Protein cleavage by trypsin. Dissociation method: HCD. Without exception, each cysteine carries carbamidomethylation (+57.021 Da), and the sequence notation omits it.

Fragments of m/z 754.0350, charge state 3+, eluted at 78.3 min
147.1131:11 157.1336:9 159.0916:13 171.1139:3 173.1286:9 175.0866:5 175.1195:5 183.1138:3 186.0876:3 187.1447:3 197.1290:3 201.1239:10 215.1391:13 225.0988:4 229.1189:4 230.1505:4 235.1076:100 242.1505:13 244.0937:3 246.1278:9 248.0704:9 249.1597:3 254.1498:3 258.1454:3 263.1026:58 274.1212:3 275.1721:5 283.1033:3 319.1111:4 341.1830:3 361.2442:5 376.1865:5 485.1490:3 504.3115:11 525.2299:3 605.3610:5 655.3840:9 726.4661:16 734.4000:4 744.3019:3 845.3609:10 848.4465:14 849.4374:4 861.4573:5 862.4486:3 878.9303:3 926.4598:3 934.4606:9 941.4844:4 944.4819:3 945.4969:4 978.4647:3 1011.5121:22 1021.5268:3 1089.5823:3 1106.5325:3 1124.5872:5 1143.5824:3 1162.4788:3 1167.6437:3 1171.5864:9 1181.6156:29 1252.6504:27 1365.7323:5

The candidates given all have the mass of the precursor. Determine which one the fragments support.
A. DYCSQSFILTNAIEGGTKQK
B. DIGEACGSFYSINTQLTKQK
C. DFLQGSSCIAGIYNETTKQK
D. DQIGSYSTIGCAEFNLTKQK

C, sequence DFLQGSSCIAGIYNETTKQK. Per candidate, the matched b and y ions number 3 for A, 4 for B, 14 for C and 4 for D.

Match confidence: confident, 99%
Marked peaks: 147.1131 y1; 171.1139 internal GI; 186.0876 internal QG; 230.1505 internal TK; 235.1076 a2; 242.1505 internal LQ; 244.0937 internal NE; 246.1278 internal CI-CO; 248.0704 internal SC; 258.1454 y2-NH3; 263.1026 b2; 274.1212 internal CI; 275.1721 y2; 376.1865 b3; 504.3115 y4; 605.3610 y5; 734.4000 y6; 848.4465 y7; 878.9303 y16^2; 1011.5121 y8; 1124.5872 y9; 1181.6156 y10; 1252.6504 y11; 1365.7323 y12